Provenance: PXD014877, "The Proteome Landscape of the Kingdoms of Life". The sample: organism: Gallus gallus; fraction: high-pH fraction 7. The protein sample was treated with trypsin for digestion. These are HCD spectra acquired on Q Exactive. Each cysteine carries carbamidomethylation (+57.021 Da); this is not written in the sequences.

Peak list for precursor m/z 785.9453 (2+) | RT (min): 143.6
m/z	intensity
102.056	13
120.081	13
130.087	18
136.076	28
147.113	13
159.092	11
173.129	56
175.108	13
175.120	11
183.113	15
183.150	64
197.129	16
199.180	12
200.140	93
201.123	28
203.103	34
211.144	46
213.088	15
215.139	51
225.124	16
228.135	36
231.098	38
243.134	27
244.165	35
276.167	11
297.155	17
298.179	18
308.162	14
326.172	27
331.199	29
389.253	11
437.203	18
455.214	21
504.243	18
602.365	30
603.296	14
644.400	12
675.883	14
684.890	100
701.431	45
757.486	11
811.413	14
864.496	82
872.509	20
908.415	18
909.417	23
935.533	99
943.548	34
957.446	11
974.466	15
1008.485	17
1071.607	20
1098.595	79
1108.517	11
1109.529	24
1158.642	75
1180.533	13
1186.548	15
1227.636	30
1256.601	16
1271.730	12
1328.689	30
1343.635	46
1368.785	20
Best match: TTPLSQADISILSPK - 90%
Precursor mass error: +9.3 ppm | Intensity explained: 26% | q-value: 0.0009 | Protein: Homeobox protein cut-like (CUX1, A0A8V1AMZ7) | Taxon: Gallus gallus | Neutral mass: 1569.876 Da | Order taken from the database: S10-L12
Peak labels:
147.113 y1
244.165 y2
331.199 y3
644.400 y6
757.486 y7
872.509 y8
943.548 y9
1071.607 y10
1158.642 y11
1271.730 y12
1368.785 y13
684.890 y13++
203.103 b2
130.087 y1-NH3
675.883 y13-H2O++
175.108 a2
298.179 internal-PLS